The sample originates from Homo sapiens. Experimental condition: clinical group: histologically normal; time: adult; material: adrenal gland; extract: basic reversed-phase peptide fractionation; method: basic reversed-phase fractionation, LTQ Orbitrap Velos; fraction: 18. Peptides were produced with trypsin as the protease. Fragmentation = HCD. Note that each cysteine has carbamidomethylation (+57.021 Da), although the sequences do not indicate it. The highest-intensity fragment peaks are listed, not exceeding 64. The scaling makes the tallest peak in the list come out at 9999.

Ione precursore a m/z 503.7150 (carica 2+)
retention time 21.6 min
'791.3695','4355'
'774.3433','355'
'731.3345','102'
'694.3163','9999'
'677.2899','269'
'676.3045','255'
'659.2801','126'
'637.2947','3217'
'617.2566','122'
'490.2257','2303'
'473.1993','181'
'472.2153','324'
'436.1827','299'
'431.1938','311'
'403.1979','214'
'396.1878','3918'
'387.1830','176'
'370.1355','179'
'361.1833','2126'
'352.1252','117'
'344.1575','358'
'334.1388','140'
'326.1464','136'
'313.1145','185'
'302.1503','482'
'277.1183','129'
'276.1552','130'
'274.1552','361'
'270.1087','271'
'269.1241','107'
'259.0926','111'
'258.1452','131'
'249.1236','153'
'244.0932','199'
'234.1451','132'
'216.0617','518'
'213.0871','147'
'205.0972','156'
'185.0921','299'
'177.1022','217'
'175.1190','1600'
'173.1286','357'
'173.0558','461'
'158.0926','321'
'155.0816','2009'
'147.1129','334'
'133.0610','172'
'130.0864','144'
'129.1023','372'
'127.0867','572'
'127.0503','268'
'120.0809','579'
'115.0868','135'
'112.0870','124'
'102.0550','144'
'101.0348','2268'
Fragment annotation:
y1: 175.12
y3: 361.18
y4: 490.23
y5: 637.29
y6: 694.32
y7: 791.37
y7^2: 396.19
b1: 101.03
b2: 216.06
b3: 313.11
b4: 370.14
y1-NH3: 158.09
y3-NH3: 344.16
y4-H2O: 472.22
y4-NH3: 473.20
y6-H2O: 676.30
y6-NH3: 677.29
y7-NH3: 774.34
y7-H2O^2: 387.18
b4-H2O: 352.13
int(PG-CO): 127.09
int(PG): 155.08
int(GF-CO): 177.10
int(DP-CO): 185.09
int(GF): 205.10
int(DP): 213.09
int(FE-CO): 249.12
int(DPG): 270.11
int(FE): 277.12
int(PGF): 302.15
int(GFE): 334.14
int(PGFE): 431.19
int(PGFEGE): 617.26
imm(E): 102.06
imm(R-NH3): 112.09
imm(F): 120.08
What it could be: {"(carb)-GDPGFEGER": 0.99}
Modified residues: carbamylation on the N-terminus
Monoisotopic mass: 1005.4152 Da
Precursor error: +0.3 ppm
Cleavages seen: 7 of 8
Organism: Homo sapiens
Precursor neutral mass: 1005.415 Da